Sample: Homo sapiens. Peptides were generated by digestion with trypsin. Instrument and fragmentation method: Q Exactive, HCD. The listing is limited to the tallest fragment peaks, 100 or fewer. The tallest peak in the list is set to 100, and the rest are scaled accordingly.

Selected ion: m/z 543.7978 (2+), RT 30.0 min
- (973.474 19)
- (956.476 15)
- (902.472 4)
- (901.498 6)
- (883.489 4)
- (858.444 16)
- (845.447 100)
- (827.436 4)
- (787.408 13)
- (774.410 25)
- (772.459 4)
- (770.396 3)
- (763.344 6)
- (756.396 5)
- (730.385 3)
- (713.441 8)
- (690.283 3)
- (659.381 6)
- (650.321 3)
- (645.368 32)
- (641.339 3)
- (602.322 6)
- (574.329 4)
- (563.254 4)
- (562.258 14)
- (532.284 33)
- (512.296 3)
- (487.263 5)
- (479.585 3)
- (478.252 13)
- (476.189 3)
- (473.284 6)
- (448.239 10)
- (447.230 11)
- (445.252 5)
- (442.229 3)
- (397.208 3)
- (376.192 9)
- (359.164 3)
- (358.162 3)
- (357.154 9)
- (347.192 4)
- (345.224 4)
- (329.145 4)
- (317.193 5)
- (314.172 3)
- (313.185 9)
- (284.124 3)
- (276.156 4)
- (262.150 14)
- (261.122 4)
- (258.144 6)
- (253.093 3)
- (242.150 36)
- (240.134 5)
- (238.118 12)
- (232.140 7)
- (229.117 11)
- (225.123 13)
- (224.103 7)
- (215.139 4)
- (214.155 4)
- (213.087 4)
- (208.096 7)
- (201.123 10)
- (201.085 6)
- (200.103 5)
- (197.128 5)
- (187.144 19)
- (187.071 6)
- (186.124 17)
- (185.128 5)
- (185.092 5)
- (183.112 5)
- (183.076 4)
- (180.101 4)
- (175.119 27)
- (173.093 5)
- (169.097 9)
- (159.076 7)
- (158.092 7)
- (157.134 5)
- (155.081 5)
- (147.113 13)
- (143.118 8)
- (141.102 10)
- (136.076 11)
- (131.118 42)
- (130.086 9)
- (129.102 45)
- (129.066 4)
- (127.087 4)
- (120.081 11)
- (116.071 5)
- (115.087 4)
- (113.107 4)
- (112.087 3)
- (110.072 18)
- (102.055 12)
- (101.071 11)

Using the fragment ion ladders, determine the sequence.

The precursor m/z of 543.7978 at charge 2+ translates to a neutral mass of 1085.581 Da.

y series, read from the C-terminus, starting from water plus a proton (19.018):
y1 175.119: +156.101 = R
y3 317.193: +142.074 = perhaps A + A
y4 445.252: +128.059 = Q
y5 532.284: +87.032 = S
y6 645.368: +113.084 = L/I
y7 774.410: +129.042 = E
y8 845.447: +71.037 = A
From: last y ion; to: whole peptide (MH+); difference: 241.14 = possibly L/I + Q (order not shown)

Reading the b ions from the N-terminus, with a proton (1.007) as the start:
b2 242.150: +241.143 = possibly L/I + Q (order not shown)
b3 313.185: +71.035 = A
b4 442.229: +129.044 = E

The steps fix [gap 241.143]AELSQ[gap 142.074]R, where a mass stands for residues that they leave open. L is written for L/I.

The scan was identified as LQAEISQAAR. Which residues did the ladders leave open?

- LQ: calculated 241.143, observed 241.143
- AA: calculated 142.074, observed 142.074
The peptide's calculated mass is 1085.583 Da.

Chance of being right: 0.99
Peak labels: 101.07 -> immonium Q, 102.06 -> immonium E, 112.09 -> immonium R-NH3, 158.09 -> y1-NH3, 175.12 -> y1, 214.16 -> a2, 225.12 -> b2-NH3, 242.15 -> b2, 313.19 -> b3, 314.17 -> int(AEI), 317.19 -> y3, 329.15 -> int(QAE), 442.23 -> b4, 445.25 -> y4, 478.25 -> y9-H2O^2, 532.28 -> y5, 645.37 -> y6, 756.40 -> y7-H2O, 774.41 -> y7, 827.44 -> y8-H2O, 845.45 -> y8, 956.48 -> y9-NH3